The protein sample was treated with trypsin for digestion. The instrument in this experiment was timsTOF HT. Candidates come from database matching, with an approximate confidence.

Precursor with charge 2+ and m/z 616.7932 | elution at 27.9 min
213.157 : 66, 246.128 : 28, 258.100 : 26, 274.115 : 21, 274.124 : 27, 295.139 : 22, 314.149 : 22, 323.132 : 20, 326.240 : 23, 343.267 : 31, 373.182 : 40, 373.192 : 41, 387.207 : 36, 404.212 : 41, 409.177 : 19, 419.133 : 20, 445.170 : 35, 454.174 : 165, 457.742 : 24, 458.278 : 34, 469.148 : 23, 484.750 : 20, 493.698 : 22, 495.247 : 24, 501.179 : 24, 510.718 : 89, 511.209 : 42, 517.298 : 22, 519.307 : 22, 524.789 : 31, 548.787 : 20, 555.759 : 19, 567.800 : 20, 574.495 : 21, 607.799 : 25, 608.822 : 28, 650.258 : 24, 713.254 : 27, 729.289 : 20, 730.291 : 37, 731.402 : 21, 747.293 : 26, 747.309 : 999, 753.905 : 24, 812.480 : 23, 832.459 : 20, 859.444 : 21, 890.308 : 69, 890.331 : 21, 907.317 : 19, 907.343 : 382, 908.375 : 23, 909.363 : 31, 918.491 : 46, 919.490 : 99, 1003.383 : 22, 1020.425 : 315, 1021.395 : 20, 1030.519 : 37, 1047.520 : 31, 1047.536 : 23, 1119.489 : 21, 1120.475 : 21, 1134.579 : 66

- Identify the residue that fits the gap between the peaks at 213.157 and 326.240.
  Subtraction gives 113.083, which matches the residue mass of leucine or isoleucine (L/I) (113.084).

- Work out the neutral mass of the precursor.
  Using (m/z − 1.00728) × 2, the mass is 1231.572 Da.

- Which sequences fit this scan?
  1) LVIC[+57.0215]PDC[+57.0215]NNK	almost certain, 99%

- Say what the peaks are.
  213.157: b(2)
246.128: IC[+57.0215]-CO internal
274.124: IC[+57.0215] internal
326.240: b(3)
373.192: VIC[+57.0215] internal
445.170: y(7)-H2O^2
454.174: y(7)^2
510.718: y(8)^2
650.258: y(5)
729.289: y(6)-H2O
730.291: y(6)-NH3
747.309: y(6)
890.308: y(7)-NH3
907.343: y(7)
1003.383: y(8)-NH3
1020.425: y(8)
1119.489: y(9)

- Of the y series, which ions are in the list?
  y5, y6, y7, y8 and y9.

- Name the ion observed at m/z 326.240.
  The ion b(3) accounts for m/z 326.240: the first 3 residues (LVI), charge 1+.

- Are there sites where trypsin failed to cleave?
  Zero.

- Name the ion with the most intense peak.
  For m/z 747.309, the assignment is y(6): the last 6 residues (PDCNNK), charge 1+.